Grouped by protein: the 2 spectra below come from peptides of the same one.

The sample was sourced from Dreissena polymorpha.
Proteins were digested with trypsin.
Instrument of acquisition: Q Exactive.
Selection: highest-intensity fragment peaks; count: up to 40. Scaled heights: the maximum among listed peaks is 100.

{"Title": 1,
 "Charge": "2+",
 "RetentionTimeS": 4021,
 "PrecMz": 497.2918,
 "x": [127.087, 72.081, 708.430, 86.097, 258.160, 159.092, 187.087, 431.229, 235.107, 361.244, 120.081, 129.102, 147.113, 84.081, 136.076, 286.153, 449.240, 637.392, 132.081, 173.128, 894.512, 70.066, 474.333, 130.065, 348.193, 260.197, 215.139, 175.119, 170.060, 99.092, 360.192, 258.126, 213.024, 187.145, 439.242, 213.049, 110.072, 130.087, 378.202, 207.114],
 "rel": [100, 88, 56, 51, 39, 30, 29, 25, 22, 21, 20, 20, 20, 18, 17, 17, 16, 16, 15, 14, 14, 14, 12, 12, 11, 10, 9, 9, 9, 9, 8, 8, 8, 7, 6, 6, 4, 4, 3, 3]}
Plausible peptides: {"VWAYLTIK": "99%"}
Assigned peaks: Imm-V (72.081); Imm-K-NH3 (84.081); Imm-L/I (86.097); y1-H2O (129.102); y1-NH3 (130.087); Imm-Y (136.076); y1 (147.113); Imm-W (159.092); internal-LT-CO (187.145); internal-AY-CO (207.114); internal-LT (215.139); internal-AY (235.107); internal-WA (258.126); a2 (258.160); y2 (260.197); b2 (286.153); internal-AYL (348.193); internal-YLT-H2O (360.192); y3 (361.244); internal-YLT (378.202); y7-NH3²⁺ (439.242); internal-AYLT (449.240); y4 (474.333); y5 (637.392); y6 (708.430); y7 (894.512)

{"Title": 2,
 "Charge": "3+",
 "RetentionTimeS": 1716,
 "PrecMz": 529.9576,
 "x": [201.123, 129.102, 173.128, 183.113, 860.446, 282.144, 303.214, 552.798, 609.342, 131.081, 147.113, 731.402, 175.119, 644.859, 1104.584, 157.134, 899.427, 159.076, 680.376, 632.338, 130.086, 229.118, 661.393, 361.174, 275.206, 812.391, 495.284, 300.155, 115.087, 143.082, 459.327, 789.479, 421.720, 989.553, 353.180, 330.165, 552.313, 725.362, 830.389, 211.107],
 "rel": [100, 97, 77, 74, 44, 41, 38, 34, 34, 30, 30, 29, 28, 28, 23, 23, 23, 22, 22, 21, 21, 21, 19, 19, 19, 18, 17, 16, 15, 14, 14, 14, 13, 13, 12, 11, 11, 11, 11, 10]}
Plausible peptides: {"EVAAIDAEKSDALKK": "99%"}
Assigned peaks: internal-AA-CO (115.087); y1-H2O (129.102); y1-NH3 (130.086); internal-AA (143.082); y1 (147.113); a2 (201.123); b2-H2O (211.107); b2 (229.118); y2 (275.206); b3-H2O (282.144); b3 (300.155); b4-H2O (353.180); y4 (459.327); y9²⁺ (495.284); y10²⁺ (552.798); y11²⁺ (609.342); y12²⁺ (644.859); y6 (661.393); y13²⁺ (680.376); y7 (789.479); y9 (989.553); y10 (1104.584)
Probably co-isolated: SLEVDVDKR, charge 2, m/z 530.79; its peaks: y1 (175.119); y2 (303.214); b3 (330.165); y5 (632.338); y6 (731.402); y7 (860.446)

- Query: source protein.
  Uncharacterized protein (DPMN_117771, A0A9D4JPL9).

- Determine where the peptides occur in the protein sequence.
  VWAYLTIK (551-558), EVAAIDAEKSDALKK (564-578).

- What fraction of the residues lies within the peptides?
  Sequence coverage: 23/884 residues, 3%.